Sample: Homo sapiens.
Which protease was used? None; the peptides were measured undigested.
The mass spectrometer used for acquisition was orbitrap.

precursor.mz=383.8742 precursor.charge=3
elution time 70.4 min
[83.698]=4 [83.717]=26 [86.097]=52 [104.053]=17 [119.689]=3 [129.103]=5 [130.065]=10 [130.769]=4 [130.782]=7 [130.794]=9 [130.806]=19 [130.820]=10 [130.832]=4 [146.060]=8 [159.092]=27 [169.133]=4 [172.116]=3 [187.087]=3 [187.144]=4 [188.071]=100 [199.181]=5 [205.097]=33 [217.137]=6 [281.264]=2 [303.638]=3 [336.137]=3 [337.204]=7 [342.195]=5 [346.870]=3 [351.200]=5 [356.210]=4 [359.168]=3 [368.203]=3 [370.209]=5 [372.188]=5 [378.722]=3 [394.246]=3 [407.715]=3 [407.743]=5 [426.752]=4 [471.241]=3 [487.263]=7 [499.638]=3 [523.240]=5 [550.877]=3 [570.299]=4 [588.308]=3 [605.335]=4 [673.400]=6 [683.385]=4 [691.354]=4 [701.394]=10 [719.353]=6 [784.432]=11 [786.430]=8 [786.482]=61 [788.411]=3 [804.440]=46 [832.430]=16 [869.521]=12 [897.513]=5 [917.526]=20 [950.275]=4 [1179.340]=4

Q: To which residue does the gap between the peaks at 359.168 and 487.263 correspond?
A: The residue mass of lysine (K) is 128.095, which matches the gap of 128.095.

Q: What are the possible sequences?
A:
1) SRDKTIIMW, probability 99%

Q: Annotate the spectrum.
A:
  205.097 y1
  336.137 y2
  359.168 b3
  487.263 b4
  588.308 b5
  701.394 b6
  351.200 b6 2+
  407.743 b7 2+
  187.087 y1-H2O
  570.299 b5-H2O
  683.385 b6-H2O
  342.195 b6-H2O 2+
  673.400 a6
  86.097 immonium L/I
  104.053 immonium M
  159.092 immonium W

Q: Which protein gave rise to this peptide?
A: Small ribosomal subunit protein RACK1 (RACK1, P63244), residues 35 to 43.

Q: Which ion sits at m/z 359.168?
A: Peak m/z 359.168 -> b3: the first 3 residues (SRD), charge 1+.

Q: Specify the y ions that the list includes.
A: y1 and y2.

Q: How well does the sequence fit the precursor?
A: The expected m/z is 383.8743, making the error -0.4 ppm.